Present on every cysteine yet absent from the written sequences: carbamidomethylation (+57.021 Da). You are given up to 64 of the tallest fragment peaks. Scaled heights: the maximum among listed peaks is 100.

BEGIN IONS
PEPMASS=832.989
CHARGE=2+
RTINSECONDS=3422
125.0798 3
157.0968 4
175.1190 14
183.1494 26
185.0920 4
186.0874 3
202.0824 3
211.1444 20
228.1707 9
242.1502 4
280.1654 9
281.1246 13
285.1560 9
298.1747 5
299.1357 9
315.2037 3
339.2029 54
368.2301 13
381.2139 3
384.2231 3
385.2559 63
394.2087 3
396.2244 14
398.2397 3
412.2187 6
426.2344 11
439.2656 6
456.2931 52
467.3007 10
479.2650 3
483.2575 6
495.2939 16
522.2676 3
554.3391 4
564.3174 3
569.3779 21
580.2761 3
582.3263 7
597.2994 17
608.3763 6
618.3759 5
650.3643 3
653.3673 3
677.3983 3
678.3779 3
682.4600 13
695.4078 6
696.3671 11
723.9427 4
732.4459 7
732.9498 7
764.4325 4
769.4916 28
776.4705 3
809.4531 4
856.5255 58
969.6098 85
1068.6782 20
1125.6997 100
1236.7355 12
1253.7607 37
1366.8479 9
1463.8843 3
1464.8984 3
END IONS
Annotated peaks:
- 175.1190: y1 +R
- 385.2559: y3 +PL
- 456.2931: y4 +A
- 569.3779: y5 +L
- 682.4600: y6 +L
- 769.4916: y7 +S
- 856.5255: y8 +S
- 969.6098: y9 +L
- 1068.6782: y10 +V
- 1125.6997: y11 +G
- 1253.7607: y12 +Q
- 1366.8479: y13 +L
- 1463.8843: y14 +P
- 732.4459: y14++
- 202.0824: b2 +[+43.0058]-AS
- 299.1357: b3 +P
- 412.2187: b4 +L
- 597.2994: b6 +QG
- 696.3671: b7 +V
- 809.4531: b8 +L
- 368.2301: y3-NH3
- 439.2656: y4-NH3
- 1236.7355: y12-NH3
- 618.3759: y12-H2O++
- 723.9427: y14-NH3++
- 281.1246: b3-H2O
- 394.2087: b4-H2O
- 522.2676: b5-H2O
- 580.2761: b6-NH3
- 384.2231: a4
- 157.0968: GV internal
- 183.1494: PL-CO internal
- 185.0920: SP internal
- 186.0874: QG internal
- 211.1444: PL internal
- 242.1502: LQ internal
- 280.1654: SPL-H2O internal
- 285.1560: QGV internal
- 298.1747: SPL internal
- 339.2029: PLQ internal
- 396.2244: PLQG internal
- 398.2397: LQGV internal
- 426.2344: SPLQ internal
- 495.2939: PLQGV internal
- 608.3763: PLQGVL internal
- 732.9498: y14++ 13C
- 1464.8984: y14 13C
Best hit: [+43.0058]-ASPLQGVLSSLLAPLR, likely
Precursor neutral mass: 1663.963 Da

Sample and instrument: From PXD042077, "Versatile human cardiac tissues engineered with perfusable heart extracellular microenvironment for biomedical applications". The sample comes from Sus scrofa domesticus. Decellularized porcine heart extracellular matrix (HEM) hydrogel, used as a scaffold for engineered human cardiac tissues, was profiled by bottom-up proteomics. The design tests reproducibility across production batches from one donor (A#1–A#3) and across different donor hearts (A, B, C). Conditions of this sample: material: decellularized heart extracellular matrix hydrogel. Proteins were proteolysed with trypsin. The spectra come from Q Exactive HF, and fragmentation was by HCD.